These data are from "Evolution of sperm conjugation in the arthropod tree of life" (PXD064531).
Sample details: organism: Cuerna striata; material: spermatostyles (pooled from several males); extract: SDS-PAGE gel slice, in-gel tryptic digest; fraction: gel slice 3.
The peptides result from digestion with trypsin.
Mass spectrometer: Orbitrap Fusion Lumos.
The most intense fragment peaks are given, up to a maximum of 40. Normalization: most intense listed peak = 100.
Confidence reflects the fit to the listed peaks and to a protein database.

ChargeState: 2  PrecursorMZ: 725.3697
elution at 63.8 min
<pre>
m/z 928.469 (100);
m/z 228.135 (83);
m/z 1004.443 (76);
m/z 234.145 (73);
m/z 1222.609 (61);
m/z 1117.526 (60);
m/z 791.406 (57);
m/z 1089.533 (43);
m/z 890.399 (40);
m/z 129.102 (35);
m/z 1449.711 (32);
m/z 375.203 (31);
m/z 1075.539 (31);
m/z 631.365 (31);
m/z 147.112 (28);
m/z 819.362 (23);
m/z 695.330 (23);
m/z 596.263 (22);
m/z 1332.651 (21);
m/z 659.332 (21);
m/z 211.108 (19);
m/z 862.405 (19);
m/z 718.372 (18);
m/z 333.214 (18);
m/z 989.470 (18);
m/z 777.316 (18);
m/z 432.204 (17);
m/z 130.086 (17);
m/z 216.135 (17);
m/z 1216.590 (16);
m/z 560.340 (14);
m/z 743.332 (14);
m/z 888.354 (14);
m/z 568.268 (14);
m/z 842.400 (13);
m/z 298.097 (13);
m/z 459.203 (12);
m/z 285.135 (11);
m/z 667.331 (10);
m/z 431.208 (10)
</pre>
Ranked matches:
- VQFFHC[Carbamidomethyl]AGGLVSK, 99%
Calculated mass: 1448.7235 Da; Precursor error: +1.0 ppm; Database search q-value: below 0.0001; From protein: Peptidase S1 domain-containing protein (g.11980, A0A1B6F8I6); Position in protein: 331-343; Measured neutral mass: 1448.725 Da
Peak labels: 147.112 -> y1; 234.145 -> y2; 333.214 -> y3; 560.340 -> y6; 791.406 -> y8; 928.469 -> y9; 1075.539 -> y10; 1222.609 -> y11; 228.135 -> b2; 375.203 -> b3; 659.332 -> b5; 819.362 -> b6; 890.399 -> b7; 1004.443 -> b9; 1117.526 -> b10; 1216.590 -> b11; 129.102 -> y1-H2O; 130.086 -> y1-NH3; 216.135 -> y2-H2O; 1332.651 -> y12-H2O; 211.108 -> b2-NH3; 862.405 -> a7; 1089.533 -> a10; 285.135 -> internal-FH; 298.097 -> internal-HC[Carbamidomethyl]; 432.204 -> internal-FFH